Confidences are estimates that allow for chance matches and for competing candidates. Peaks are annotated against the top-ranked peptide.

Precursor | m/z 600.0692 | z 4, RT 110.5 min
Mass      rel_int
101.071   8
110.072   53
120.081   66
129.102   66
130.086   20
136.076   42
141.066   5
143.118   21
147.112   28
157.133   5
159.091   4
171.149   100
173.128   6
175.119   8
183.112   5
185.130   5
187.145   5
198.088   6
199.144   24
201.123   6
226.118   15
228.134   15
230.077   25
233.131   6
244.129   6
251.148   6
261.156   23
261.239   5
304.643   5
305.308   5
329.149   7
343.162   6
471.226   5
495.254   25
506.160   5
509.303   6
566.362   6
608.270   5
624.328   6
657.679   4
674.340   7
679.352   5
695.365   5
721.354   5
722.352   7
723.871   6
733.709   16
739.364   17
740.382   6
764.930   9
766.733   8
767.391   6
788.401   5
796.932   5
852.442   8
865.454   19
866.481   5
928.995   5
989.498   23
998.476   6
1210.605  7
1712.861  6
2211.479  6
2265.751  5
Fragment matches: 101.071 imm(Q) | 110.072 imm(H) | 129.102 y1-H2O | 130.086 y1-NH3 | 136.076 imm(Y) | 147.112 y1 | 171.149 a2 | 173.128 LS-CO internal | 183.112 LS-H2O internal | 199.144 b2 | 201.123 LS internal | 228.134 NL internal | 230.077 DN internal | 244.129 y2-NH3 | 251.148 HL internal | 261.156 y2 | 343.162 DNL internal | 495.254 y8^2 | 624.328 y5 | 695.365 y17^3 | 721.354 y6-H2O | 733.709 y18^3 | 739.364 y6 | 766.733 y19^3 | 788.401 b7-H2O | 852.442 y7 | 928.995 y15^2 | 989.498 y8
Best match: VVDNLQHLYNLVHLDLSYNK
ID confidence: 0.99
Modifications: none; Chemical formula: C109H169N29O32; Bonds covered: 10 of 19; Taxon: Mus musculus; Observed mass: 2396.248 Da

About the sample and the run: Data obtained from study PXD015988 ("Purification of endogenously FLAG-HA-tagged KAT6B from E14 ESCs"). The sample material stems from Mus musculus. Experimental condition: strain: E14 embryonic stem cells; material: nuclear extract; genotype: endogenous N-terminal FLAG-HA-tagged Kat6b; treatment: FLAG affinity purification, bait KAT6B; extract: anti-FLAG pull-down eluate, in-gel trypsin digest. Enzymatic digestion was performed using trypsin. MS instrument: Orbitrap Fusion Lumos | fragmentation: HCD.